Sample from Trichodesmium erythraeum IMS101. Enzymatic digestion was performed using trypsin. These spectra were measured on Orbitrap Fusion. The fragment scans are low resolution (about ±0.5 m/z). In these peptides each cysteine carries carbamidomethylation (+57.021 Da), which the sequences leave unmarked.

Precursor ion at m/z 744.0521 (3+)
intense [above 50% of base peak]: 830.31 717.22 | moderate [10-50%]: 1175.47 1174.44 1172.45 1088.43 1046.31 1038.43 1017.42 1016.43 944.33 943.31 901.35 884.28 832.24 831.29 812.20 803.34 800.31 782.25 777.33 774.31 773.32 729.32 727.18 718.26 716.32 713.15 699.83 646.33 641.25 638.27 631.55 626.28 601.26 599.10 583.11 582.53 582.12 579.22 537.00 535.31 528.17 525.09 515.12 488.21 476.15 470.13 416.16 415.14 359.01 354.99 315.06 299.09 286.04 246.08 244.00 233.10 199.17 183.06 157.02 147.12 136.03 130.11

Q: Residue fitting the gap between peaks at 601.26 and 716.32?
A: The spacing of 115.06 matches aspartate (D), whose residue mass is 115.03.

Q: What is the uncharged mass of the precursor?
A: The expression (m/z − 1.00728) × 3 evaluates to 2229.134 Da.

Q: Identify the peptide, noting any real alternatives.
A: DKDGETALILSADQGDLEIVK (confident, 99%)

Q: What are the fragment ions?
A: 830.31 = b8+ | 717.22 = b7+ | 831.29 = b8+ isotope | 943.31 = b9+ | 773.32 = y7+ | 1174.44 = y11+ | 1175.47 = y11+ isotope | 812.20 = b8-H2O+ | 944.33 = b9+ isotope | 535.31 = y10-H2O++ | 774.31 = y7+ isotope | 416.16 = b4+ | 901.35 = y8+ | 601.26 = y5+ | 1016.43 = y9+ | 718.26 = b7+ isotope | 716.32 = y6+ | 246.08 = y2+ | 488.21 = y4+ | 729.32 = b14++ | 147.12 = y1+ | 1038.43 = b10-H2O+ | 1017.42 = y9+ isotope | 244.00 = b2+